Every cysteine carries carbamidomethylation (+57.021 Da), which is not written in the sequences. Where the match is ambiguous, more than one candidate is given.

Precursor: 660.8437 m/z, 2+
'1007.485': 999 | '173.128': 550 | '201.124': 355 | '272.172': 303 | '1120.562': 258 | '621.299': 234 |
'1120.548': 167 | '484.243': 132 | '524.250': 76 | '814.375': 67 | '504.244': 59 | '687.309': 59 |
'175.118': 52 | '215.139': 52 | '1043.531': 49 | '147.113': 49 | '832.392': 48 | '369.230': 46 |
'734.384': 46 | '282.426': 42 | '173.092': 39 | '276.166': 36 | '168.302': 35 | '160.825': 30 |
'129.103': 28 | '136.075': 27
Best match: SLIGSEIHYSSK
Certainty: firm, 99%
Alternative assignments: none in contention
Modified residues: none; Mass error: +0.5 ppm; Intensity explained: 71%; Backbone bonds with an ion: 6 of 11; From protein: Nesprin-1-like isoform X1 (LOC113497210, A0A7E5VVT2); Position in protein: 12475-12486; Observed mass: 1319.673 Da; Stretches of unproven order: S1-L2, G4-E6, Y9-S11
Matched peaks: y1-H2O = 129.103, imm(Y) = 136.075, y1 = 147.113, a2 = 173.128, b2 = 201.124, y4 = 484.243, y9++ = 504.244, y5 = 621.299, y6 = 734.384, y9 = 1007.485, y10 = 1120.562

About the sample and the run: Species in the dataset: Spodoptera frugiperda and Trichoplusia ni. Proteolysis: trypsin. Note that fragments of known charge are reported as if singly charged.